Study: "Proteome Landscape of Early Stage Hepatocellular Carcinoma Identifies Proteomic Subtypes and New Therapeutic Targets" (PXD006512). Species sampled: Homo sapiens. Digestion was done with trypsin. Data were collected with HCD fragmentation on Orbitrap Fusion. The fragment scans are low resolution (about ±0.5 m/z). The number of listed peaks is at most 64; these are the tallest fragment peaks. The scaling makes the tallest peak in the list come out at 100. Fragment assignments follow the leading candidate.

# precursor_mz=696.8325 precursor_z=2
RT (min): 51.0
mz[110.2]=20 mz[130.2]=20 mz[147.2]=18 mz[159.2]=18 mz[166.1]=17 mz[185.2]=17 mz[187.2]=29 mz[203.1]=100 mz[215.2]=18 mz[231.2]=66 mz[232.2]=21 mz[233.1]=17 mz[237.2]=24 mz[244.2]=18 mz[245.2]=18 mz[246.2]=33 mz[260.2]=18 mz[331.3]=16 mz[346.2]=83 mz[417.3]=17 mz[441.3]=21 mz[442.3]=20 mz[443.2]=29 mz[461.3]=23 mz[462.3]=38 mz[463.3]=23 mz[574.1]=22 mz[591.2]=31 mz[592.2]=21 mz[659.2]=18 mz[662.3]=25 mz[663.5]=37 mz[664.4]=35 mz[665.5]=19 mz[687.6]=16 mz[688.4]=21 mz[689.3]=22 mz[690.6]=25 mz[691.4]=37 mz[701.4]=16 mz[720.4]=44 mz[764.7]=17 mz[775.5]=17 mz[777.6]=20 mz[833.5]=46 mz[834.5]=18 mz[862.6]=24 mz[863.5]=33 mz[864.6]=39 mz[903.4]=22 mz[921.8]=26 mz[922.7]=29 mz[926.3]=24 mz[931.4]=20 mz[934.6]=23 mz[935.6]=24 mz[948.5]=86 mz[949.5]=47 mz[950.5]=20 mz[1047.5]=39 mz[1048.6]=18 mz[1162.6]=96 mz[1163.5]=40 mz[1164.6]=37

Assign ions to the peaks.
y1 +K at 147.2; y2 +L at 260.2; y3 +A at 331.3; y4 +M at 462.3; y5 +E at 591.2; y6 +E at 720.4; y7 +I at 833.5; y8 +D at 948.5; y9 +V at 1047.5; y10 +D at 1162.6; b2 +TE at 231.2; b3 +D at 346.2; b8 at 931.4; y1-17 at 130.2; a2 at 203.1; a8 at 903.4; y7(2+) or a4 at 417.3; y7+i at 834.5; y8+i at 949.5; y9+i at 1048.6; y10+i at 1163.5

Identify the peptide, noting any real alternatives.
TEDVDIEEMALK
Confidence: very strong, 99%
Close rivals: -

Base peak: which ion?
That's a2 at m/z 203.1, in other words the first 2 residues (TE), charge 1+, minus CO.